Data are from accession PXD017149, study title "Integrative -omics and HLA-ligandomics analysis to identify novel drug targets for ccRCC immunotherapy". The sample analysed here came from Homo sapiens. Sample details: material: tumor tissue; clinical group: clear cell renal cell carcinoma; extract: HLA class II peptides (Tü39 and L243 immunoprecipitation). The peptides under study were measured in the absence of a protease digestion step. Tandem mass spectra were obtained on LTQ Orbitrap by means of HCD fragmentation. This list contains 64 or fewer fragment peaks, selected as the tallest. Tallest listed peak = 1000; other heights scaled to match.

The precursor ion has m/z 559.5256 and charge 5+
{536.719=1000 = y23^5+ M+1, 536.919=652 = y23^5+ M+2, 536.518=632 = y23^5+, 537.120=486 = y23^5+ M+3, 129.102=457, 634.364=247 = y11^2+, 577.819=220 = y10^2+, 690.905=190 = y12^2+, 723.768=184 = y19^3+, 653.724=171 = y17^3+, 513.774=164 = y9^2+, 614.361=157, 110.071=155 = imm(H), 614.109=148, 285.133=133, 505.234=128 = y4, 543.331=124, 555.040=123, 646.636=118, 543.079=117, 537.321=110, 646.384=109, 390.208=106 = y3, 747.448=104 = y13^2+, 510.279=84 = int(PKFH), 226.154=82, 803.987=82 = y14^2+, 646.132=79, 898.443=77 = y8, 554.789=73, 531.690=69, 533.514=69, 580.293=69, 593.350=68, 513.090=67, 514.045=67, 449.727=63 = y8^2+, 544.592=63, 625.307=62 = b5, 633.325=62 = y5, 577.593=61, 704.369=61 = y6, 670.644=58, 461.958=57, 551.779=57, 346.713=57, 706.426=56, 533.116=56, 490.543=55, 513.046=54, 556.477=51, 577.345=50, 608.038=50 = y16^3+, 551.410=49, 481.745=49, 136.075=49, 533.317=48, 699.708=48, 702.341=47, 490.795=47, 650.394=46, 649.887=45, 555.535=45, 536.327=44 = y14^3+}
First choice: DPKFHPLHSKIIIIKKGHAKDSQR - confident, 99%
Mods: none
Molecular formula: C127H209N39O32
Monoisotopic mass: 2792.5926 Da
Matched intensity: 60%
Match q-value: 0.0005
Protein's organism: Homo sapiens
Observed mass: 2792.592 Da
Stretches of unproven order: P2-H5, P6-L7, S9-K10, G17-H18, S22-R24